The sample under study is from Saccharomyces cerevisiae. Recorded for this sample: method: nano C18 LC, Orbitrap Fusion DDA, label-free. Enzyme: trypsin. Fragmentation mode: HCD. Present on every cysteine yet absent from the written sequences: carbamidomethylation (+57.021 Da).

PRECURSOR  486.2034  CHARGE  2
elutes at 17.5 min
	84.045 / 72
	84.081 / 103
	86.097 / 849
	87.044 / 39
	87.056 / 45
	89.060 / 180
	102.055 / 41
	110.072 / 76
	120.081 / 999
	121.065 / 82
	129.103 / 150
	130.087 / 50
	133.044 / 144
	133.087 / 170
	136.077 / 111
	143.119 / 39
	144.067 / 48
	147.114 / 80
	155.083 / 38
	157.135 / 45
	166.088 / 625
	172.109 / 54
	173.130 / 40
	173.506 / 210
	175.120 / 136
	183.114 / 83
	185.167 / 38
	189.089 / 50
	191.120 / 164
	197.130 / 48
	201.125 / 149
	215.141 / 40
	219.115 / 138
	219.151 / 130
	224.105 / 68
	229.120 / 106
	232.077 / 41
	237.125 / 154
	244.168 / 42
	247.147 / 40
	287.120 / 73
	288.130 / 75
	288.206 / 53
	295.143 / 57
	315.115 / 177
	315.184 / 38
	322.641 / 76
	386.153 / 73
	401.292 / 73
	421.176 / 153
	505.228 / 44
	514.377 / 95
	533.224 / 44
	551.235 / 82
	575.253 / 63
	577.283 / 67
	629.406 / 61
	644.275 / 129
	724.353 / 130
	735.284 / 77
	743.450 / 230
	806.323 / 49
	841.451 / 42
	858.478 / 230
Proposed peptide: FASDPGCAF (very high, 98%)
Modified residues: only the fixed ones | Bonds covered: 5 of 8 | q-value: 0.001 | From protein: Peroxiredoxin AHP1 (AHP1, P38013) | Location: 114-122 | Taxon: Saccharomyces cerevisiae | Residues whose order the peaks leave open: F1-A2, S3-D4, P5-G6
Annotation: 120.08 [F immonium]; 133.04 [C(cam) immonium]; 166.09 [y1]; 191.12 [a2]; 219.12 [b2]; 237.13 [y2]; 315.12 [int. PGC]; 386.15 [int. PGCA]; 421.18 [b4]; 551.24 [y5]; 575.25 [b6]; 735.28 [b7]; 806.32 [b8]